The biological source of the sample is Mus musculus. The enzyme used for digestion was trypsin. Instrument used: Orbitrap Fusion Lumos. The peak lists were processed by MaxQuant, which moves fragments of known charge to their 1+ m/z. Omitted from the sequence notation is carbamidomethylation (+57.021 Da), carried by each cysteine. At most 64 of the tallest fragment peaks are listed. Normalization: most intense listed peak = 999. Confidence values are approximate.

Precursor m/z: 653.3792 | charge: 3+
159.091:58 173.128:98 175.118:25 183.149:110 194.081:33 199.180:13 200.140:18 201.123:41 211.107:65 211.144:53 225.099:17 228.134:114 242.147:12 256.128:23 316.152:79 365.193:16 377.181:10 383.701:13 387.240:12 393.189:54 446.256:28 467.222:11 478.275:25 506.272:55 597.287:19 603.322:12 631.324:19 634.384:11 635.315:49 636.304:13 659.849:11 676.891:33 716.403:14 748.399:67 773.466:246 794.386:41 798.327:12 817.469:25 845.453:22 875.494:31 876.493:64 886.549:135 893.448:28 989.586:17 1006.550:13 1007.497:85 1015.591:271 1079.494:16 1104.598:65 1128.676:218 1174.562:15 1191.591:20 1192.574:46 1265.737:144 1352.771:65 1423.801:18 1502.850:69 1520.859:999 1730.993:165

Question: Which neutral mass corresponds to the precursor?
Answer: Result 1957.116 Da; calc: (m/z − 1.00728) × 3.

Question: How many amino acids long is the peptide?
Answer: 17 residues long.

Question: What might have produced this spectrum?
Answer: VQPIPASHLELPFQIIR
Conf.: very high

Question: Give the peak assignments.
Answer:
ion	m/z
y1	175.118
y6	773.466
y6²⁺	387.240
y7	886.549
y8	1015.591
y9	1128.676
y10	1265.737
y11	1352.771
y11²⁺	676.891
y12	1423.801
y13	1520.859
y14²⁺	817.469
y15	1730.993
b2	228.134
y13-H2O	1502.850
b2-NH3	211.107
a2	200.140
int(PI-CO)	183.149
int(PI)	211.144
int(SH)	225.099
int(PAS)	256.128
int(PASH)	393.189
int(SHLE)	467.222
int(PASHL)	506.272
int(PIPASH)	603.322
int(PASHLE)	635.315

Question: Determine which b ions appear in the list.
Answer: b2.

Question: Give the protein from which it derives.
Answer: Tudor domain-containing protein 1 (Tdrd1, Q99MV1), residues 1030 to 1046.

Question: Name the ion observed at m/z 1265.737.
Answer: mz=1265.737; ion=y10; description=the last 10 residues (HLELPFQIIR), charge 1+